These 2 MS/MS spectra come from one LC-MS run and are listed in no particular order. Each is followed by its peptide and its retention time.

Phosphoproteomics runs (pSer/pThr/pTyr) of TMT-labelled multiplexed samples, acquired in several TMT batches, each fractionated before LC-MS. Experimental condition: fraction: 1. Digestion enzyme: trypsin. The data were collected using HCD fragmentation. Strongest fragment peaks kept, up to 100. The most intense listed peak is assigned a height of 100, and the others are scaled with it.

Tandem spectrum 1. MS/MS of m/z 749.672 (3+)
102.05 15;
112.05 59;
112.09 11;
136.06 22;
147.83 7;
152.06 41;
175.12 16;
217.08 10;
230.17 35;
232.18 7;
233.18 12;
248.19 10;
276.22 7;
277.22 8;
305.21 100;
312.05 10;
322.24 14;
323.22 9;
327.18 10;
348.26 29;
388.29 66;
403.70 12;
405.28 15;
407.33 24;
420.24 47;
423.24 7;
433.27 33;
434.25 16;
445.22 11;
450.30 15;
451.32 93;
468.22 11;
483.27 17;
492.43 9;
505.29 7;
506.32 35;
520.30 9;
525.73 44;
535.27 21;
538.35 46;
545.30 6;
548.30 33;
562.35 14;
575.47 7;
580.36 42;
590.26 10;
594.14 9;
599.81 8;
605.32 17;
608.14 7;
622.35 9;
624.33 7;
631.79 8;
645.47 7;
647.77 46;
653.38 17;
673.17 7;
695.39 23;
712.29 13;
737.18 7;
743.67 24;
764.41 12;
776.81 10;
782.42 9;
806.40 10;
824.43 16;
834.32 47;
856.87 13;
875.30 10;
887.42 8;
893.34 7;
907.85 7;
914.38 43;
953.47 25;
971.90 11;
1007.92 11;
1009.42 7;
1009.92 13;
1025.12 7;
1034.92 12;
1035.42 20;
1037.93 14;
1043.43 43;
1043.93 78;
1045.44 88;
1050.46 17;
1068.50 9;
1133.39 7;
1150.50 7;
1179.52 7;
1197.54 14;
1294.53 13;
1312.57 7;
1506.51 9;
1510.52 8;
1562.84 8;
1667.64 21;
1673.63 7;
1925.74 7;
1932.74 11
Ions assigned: 102.05 -> immonium E; 112.09 -> immonium R-17; 305.21 -> whole tag; 403.70 -> b4^2+; 420.24 -> b1; 451.32 -> y1; 468.22 -> b5^2+; 525.73 -> b6^2+; 535.27 -> b2; 562.35 -> y2-18; 580.36 -> y2; 590.26 -> b7^2+; 647.77 -> b8^2+; 695.39 -> y3; 712.29 -> b9^2+; 743.67 -> precursor-18^3+; 776.81 -> b10^2+; 806.40 -> b4; 824.43 -> y4; 834.32 -> b11^2+; 856.87 -> y11^2+; 914.38 -> y12^2+; 953.47 -> y5; 1050.46 -> b6; 1068.50 -> y6; 1197.54 -> y7; 1294.53 -> b8; 1312.57 -> y8; 1667.64 -> b11
Assignment: (tmtpro)-DDRDEDEDEEDEK(tmtpro) (0.99)
RT (min): 32.7

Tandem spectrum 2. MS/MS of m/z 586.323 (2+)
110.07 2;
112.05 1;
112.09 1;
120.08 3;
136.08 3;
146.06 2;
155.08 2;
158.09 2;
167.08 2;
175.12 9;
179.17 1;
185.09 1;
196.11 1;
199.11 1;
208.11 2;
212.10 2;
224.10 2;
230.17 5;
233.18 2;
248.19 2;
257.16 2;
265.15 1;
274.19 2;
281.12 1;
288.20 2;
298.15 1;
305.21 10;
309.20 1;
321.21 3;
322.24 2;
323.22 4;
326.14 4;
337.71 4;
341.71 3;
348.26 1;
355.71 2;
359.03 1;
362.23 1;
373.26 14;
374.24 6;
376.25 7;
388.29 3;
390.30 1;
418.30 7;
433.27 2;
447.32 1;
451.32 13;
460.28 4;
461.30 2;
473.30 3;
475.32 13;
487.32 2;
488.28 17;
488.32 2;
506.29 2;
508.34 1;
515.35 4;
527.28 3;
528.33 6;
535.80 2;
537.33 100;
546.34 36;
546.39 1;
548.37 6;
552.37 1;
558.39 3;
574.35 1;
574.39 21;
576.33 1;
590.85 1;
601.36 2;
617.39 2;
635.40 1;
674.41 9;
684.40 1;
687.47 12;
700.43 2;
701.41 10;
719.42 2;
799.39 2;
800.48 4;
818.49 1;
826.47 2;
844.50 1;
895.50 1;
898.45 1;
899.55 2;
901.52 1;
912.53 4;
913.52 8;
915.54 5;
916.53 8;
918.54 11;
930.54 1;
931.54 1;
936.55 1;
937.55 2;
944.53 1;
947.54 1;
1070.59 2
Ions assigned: 112.09 -> immonium R-17; 158.09 -> y1-17; 175.12 -> y1; 257.16 -> y2-17; 274.19 -> y2; 305.21 -> whole tag; 341.71 -> y6-18^2+; 373.26 -> y3; 473.30 -> b2-98; 488.28 -> y4; 537.33 -> precursor-98^2+; 601.36 -> y5; 700.43 -> y6; 701.41 -> b4-98; 799.39 -> b4; 800.48 -> b5-98; 898.45 -> b5; 899.55 -> b6-98
Assignment: (tmtpro)-S(ph)VLDVVR (0.99)
RT (min): 96.1